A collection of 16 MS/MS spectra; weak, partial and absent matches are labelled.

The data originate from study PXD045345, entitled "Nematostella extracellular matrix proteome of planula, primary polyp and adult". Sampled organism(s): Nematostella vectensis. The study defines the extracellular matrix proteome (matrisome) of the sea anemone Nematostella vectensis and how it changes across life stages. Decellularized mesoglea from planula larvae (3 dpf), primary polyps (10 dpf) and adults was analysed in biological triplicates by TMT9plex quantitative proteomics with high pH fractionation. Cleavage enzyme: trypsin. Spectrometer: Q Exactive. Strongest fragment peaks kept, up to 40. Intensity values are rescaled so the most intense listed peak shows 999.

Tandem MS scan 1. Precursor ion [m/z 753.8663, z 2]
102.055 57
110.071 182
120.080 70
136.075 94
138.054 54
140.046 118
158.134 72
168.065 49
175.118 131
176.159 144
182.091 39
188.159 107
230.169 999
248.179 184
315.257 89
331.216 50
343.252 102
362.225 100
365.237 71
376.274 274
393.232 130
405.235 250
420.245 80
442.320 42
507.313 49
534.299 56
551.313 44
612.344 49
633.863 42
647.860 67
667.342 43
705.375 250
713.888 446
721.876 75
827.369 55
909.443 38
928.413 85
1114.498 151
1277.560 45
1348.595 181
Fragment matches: 376.274 y1 +K[TMT6plex], 507.313 y2 +M, 667.342 y3 +C[Carbamidomethyl], 827.369 y4 +C[Carbamidomethyl], 928.413 y5 +T, 1114.498 y6 +W, 393.232 b1 +[TMT6plex]-Y, 365.237 a1, 551.313 a2, 136.075 imm Y, 230.169 cleaved tag
Peptide call: [TMT6plex]-YWTC[Carbamidomethyl]C[Carbamidomethyl]MK[TMT6plex] (near certain)
Formula: C61[13C]8H105N13[15N]2O16S3; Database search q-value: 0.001; Species: Nematostella vectensis

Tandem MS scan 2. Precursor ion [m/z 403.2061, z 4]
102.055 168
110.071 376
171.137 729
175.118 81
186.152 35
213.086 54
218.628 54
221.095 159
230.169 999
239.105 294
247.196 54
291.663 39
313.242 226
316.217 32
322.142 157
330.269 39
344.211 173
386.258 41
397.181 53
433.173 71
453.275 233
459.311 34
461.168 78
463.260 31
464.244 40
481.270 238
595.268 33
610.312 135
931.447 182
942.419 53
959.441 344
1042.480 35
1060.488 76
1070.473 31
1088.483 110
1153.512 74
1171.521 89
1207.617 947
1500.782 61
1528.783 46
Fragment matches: no assignments
Peptide call: none found

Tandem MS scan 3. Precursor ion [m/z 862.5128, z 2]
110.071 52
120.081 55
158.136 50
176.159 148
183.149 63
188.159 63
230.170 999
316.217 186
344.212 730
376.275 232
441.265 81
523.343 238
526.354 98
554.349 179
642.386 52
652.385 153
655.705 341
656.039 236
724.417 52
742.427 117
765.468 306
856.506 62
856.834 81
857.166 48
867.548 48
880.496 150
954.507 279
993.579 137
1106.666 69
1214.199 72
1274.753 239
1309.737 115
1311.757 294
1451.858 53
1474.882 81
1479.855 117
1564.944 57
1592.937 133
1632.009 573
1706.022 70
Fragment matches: no assignments
Peptide call: none found

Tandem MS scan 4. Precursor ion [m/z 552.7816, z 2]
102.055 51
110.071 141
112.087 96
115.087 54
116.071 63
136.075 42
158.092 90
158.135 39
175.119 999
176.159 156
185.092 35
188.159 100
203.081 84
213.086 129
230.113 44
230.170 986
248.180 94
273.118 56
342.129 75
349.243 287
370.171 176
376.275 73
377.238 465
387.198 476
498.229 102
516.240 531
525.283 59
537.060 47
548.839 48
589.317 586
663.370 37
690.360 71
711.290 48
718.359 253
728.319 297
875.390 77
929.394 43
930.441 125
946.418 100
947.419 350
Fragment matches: 175.119 y1 +R, 387.198 y3 +PD, 516.240 y4 +E, 728.319 y6 +PD, 377.238 b1 +[TMT6plex]-F, 589.317 b3 +PD, 718.359 b4 +E, 930.441 b6 +PD, 158.092 y1-NH3, 273.118 y2-NH3, 370.171 y3-NH3, 498.229 y4-H2O, 711.290 y6-NH3, 349.243 a1, 690.360 a4, 185.092 internal PD-CO, 213.086 internal PD, 342.129 internal PDE, 102.055 imm E, 112.087 imm R-NH3, 230.170 cleaved tag
Peptide call: [TMT6plex]-FPDEPDR (likely)

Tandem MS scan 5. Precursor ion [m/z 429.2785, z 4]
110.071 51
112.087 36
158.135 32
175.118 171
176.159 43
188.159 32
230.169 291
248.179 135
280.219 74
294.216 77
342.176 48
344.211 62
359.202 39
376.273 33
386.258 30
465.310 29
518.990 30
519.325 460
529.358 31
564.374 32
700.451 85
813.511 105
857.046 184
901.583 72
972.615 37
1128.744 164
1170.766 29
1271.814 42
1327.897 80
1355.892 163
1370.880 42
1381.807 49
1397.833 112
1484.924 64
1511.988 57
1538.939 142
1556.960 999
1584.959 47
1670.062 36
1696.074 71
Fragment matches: 175.118 y1 +R, 359.202 y3 +PS, 813.511 y5 +PK[TMT6plex], 1170.766 y6 +K[TMT6plex], 1271.814 y7 +T, 1370.880 y8 +V, 344.211 b1 +[TMT6plex]-N, 901.583 b4 +VTK[TMT6plex], 1355.892 b6 +PK[TMT6plex], 342.176 y3-NH3, 1327.897 a6, 112.087 imm R-NH3, 230.169 cleaved tag
Peptide call: [TMT6plex]-NVTK[TMT6plex]PK[TMT6plex]PSR (very likely)
Formula: C68[13C]12H139N18[15N]3O19; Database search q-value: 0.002

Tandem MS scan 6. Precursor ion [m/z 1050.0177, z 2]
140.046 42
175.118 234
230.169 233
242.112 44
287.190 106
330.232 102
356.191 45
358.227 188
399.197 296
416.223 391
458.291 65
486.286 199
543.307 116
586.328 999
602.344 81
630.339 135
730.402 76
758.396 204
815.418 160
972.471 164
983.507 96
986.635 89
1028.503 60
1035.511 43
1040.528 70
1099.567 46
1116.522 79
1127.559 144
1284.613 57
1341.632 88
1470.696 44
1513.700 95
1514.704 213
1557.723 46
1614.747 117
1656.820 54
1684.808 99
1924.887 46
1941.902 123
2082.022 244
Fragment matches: no assignments
Peptide call: unidentified

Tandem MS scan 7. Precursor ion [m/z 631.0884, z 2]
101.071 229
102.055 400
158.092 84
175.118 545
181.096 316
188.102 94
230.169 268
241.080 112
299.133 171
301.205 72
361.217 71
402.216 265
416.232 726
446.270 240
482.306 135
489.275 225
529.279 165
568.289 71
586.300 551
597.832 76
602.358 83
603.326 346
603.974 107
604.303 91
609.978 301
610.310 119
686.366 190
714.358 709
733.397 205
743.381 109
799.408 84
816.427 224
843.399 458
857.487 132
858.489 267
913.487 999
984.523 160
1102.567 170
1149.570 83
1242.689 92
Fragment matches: no assignments
Peptide call: no peptide assigned

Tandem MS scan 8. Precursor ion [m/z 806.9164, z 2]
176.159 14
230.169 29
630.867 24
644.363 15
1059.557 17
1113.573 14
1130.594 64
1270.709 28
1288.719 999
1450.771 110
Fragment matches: no assignments
Peptide call: unidentified

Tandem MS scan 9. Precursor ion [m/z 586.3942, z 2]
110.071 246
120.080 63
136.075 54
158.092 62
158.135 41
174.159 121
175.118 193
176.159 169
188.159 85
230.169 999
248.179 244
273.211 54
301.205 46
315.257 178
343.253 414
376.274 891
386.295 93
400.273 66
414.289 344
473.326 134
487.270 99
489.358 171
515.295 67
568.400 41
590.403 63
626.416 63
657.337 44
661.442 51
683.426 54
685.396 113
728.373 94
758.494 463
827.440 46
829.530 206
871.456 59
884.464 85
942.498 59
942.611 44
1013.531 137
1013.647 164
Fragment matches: 376.274 y1 +K[TMT6plex], 489.358 y2 +L, 590.403 y3 +T, 661.442 y4 +A, 758.494 y5 +P, 829.530 y6 +A, 343.253 b1 +[TMT6plex]-L, 414.289 b2 +A, 683.426 b5 +PAT, 315.257 a1, 386.295 a2, 230.169 cleaved tag
Peptide call: [TMT6plex]-LAPATLK[TMT6plex] (very likely)
Formula: C49[13C]8H100N10[15N]2O13; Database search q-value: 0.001; Species: Nematostella vectensis

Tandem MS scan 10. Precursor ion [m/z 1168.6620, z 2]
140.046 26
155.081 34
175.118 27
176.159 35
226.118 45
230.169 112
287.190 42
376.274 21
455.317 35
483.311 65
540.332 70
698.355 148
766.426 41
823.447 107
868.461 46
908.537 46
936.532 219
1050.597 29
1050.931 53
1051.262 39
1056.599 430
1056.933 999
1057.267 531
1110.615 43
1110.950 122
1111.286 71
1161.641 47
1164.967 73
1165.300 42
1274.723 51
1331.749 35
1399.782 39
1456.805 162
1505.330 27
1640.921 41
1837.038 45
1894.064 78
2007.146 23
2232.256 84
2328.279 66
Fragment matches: no assignments
Peptide call: no reliable match

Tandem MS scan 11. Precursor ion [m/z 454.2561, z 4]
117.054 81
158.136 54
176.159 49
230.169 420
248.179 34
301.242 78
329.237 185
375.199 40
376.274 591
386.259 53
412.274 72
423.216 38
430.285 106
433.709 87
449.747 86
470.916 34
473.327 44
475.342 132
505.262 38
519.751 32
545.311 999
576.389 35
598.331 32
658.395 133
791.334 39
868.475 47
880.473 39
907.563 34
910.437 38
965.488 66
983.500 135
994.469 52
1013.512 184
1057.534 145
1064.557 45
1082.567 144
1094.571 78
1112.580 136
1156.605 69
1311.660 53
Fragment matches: no assignments
Peptide call: no reliable match

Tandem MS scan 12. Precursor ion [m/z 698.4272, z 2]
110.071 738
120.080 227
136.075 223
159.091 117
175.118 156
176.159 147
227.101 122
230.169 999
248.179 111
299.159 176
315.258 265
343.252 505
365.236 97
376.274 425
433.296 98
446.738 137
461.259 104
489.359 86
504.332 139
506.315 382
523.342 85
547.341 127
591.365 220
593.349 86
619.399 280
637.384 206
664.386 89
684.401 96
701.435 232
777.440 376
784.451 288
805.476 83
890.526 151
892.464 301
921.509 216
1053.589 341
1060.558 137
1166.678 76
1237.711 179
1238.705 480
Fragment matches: 376.274 y1 +K[TMT6plex], 504.332 y3 +GA, 591.365 y4 +S, 777.440 y5 +W, 890.526 y6 +I, 1053.589 y7 +Y, 343.252 b1 +[TMT6plex]-I, 506.315 b2 +Y, 619.399 b3 +I, 805.476 b4 +W, 315.258 a1, 136.075 imm Y, 159.091 imm W, 230.169 cleaved tag
Peptide call: [TMT6plex]-IYIWSGAK[TMT6plex] (very likely)
Formula: C62[13C]8H108N12[15N]2O15; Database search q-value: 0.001; Species: Nematostella vectensis

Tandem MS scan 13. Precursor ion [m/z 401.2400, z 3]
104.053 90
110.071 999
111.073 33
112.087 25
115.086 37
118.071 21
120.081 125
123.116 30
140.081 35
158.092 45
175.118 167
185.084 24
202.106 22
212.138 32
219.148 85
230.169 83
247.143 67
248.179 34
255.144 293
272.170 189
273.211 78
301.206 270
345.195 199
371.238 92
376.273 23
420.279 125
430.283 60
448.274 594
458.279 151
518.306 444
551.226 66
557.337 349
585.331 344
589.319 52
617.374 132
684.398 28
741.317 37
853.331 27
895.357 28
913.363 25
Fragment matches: 175.118 y1 +R, 272.170 y2 +P, 371.238 y3 +V, 518.306 y4 +F, 617.374 y5 +V, 301.206 b1 +[TMT6plex]-A, 448.274 b2 +F, 585.331 b3 +H, 684.398 b4 +V, 158.092 y1-NH3, 255.144 y2-NH3, 273.211 a1, 420.279 a2, 557.337 a3, 219.148 internal VF-CO, 247.143 internal VF, 110.071 imm H, 112.087 imm R-NH3, 120.081 imm F, 230.169 cleaved tag, 111.073 imm H M+1
Peptide call: [TMT6plex]-AFHVFVPR (near certain)
Formula: C56[13C]4H89N14[15N]O11; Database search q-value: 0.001; Species: Nematostella vectensis

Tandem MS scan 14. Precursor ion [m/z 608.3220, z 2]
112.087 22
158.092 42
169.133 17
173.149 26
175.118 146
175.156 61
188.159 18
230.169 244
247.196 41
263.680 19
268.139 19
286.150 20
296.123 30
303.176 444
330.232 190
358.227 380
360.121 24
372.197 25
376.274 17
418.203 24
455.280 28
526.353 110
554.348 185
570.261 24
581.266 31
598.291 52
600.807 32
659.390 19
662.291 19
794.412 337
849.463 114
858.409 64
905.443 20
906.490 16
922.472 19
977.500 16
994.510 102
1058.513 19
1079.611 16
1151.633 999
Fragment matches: 175.118 y1 +R, 303.176 y3 +GA, 418.203 y4 +D, 662.291 y6 +PM[Oxidation], 858.409 y8 +PV, 358.227 b1 +[TMT6plex]-Q, 455.280 b2 +P, 554.348 b3 +V, 158.092 y1-NH3, 286.150 y3-NH3, 598.291 y6-CH4SO, 794.412 y8-CH4SO, 849.463 b6-CH4SO, 906.490 b7-CH4SO, 330.232 a1, 526.353 a3, 360.121 internal PM[Oxidation]D, 112.087 imm R-NH3, 230.169 cleaved tag
Peptide call: [TMT6plex]-QPVPM[Oxidation]DGAR (very likely)
Formula: C48[13C]4H87N14[15N]O16S; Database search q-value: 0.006; Species: Nematostella vectensis

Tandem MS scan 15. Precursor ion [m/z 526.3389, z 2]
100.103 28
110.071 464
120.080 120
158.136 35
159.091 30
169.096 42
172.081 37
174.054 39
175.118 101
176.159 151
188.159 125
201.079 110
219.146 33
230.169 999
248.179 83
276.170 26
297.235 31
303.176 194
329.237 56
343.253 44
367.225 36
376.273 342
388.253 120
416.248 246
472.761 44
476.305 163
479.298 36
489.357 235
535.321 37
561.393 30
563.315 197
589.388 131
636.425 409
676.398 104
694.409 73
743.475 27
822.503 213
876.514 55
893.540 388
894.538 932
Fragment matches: no assignments
Peptide call: none found

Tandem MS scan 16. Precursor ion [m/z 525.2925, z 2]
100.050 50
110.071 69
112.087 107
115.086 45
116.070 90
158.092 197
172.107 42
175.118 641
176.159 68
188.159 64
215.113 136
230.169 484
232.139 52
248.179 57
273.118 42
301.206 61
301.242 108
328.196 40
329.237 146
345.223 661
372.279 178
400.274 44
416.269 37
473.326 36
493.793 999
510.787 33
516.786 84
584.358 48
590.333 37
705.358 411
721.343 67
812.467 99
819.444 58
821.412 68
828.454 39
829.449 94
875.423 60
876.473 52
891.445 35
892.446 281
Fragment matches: 175.118 y1 +R, 232.139 y2 +G, 345.223 y3 +I, 721.343 y7, 329.237 b1 +[TMT6plex]-V, 416.269 b2 +S, 590.333 b4 +SS, 705.358 b5 +D, 158.092 y1-NH3, 215.113 y2-NH3, 328.196 y3-NH3, 301.242 a1, 112.087 imm R-NH3, 230.169 cleaved tag
Peptide call: [TMT6plex]-VSSSDIGR (very likely)
Formula: C40[13C]4H77N12[15N]O16; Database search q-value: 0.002